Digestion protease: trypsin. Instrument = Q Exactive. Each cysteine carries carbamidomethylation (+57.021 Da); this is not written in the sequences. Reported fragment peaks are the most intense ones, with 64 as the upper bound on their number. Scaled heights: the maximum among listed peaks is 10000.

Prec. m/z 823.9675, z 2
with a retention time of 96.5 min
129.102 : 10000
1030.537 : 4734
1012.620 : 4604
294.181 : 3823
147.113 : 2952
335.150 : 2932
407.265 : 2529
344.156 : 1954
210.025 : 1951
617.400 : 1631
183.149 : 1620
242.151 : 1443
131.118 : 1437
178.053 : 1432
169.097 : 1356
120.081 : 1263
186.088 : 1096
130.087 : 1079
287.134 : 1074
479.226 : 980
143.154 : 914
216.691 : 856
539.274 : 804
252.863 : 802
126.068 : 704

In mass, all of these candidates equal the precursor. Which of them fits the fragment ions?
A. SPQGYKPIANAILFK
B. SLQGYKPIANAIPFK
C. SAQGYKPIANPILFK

It is C, SAQGYKPIANPILFK. The b and y ions that match come to 3 for A, 2 for B and 8 for C.

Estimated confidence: 99%
Peak labels: {"y1": 147.113, "y2": 294.181, "y3": 407.265, "y5": 617.400, "y9": 1012.620, "b3": 287.134, "b4": 344.156, "b10": 1030.537, "y1-H2O": 129.102, "y1-NH3": 130.087, "internal QG": 186.088, "F immonium": 120.081}